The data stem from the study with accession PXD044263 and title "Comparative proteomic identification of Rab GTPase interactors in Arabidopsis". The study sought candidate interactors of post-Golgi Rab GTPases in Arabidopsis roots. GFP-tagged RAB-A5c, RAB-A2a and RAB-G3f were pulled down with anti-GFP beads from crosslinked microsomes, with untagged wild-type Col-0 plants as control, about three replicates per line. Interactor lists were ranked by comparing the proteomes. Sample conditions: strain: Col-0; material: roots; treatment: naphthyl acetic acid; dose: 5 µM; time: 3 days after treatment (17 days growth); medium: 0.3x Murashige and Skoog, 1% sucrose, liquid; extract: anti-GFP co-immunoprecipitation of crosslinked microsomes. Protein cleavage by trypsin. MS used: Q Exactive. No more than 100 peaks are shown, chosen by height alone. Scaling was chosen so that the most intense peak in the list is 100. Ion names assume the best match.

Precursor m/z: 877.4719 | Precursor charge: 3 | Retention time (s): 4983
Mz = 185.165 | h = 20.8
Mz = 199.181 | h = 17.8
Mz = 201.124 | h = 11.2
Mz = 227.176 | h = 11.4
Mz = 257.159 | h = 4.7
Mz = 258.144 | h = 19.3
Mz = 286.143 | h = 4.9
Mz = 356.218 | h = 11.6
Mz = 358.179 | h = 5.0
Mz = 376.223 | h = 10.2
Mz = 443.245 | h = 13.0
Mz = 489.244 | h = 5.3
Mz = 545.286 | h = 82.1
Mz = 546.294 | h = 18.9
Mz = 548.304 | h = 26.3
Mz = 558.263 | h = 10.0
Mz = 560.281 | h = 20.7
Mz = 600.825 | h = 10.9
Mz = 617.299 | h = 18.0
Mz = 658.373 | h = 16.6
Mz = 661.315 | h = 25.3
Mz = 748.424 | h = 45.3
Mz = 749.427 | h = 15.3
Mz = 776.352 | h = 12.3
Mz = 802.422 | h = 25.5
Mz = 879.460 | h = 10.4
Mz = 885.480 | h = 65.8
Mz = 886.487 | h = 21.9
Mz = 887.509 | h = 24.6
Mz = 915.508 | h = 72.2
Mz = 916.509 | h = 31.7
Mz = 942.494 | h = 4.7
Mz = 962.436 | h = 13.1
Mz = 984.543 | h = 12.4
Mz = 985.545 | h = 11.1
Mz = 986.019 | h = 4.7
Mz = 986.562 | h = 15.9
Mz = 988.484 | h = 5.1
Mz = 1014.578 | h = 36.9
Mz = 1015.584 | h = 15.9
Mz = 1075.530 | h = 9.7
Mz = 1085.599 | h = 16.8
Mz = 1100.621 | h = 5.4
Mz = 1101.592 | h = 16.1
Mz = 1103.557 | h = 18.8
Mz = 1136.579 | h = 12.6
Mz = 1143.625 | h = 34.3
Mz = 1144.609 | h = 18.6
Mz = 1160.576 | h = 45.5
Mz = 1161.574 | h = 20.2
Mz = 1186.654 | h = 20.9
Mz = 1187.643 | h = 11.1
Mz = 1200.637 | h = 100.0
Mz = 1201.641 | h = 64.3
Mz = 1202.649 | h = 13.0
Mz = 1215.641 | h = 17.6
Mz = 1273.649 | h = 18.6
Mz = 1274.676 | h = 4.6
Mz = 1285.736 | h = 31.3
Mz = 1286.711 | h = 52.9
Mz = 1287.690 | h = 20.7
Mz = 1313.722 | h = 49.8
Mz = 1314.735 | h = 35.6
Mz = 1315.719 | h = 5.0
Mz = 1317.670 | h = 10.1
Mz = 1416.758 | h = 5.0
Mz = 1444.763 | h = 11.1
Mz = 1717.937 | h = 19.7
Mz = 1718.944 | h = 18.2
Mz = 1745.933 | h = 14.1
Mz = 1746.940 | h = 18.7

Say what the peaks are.
376.223	y3 +TQK
548.304	y5 +TA
748.424	y7 +SI
885.480	y8 +H
443.245	y8^2+
984.543	y9 +V
1085.599	y10 +T
1186.654	y11 +T
1317.670	y12 +M
802.422	b7
915.508	b8 +I
1014.578	b9 +V
1143.625	b10 +E
1200.637	b11 +G
600.825	b11^2+
1313.722	b12 +L
1444.763	b13 +M
1745.933	b16 +TTV
257.159	y2-H2O
258.144	y2-NH3
185.165	a2
887.509	a8
1285.736	a12
1717.937	a16
201.124	internal TV
286.143	internal VEG
749.427	y7 isotope
886.487	y8 isotope
916.509	b8 isotope
985.545	y9 isotope
1015.584	b9 isotope
1201.641	b11 isotope
1202.649	b11 2nd isotope
1314.735	b12 isotope
1718.944	a16 isotope
1746.940	b16 isotope

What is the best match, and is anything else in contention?
* VINDRFGIVEGLMTTVHSITATQK (near certain, 99%)

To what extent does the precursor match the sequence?
The mass error is +1.6 ppm, as the calculated m/z is 877.4705.

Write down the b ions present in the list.
b7, b8, b9, b10, b11, b12, b13 and b16.

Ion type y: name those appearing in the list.
y3, y5, y7, y8, y9, y10, y11 and y12.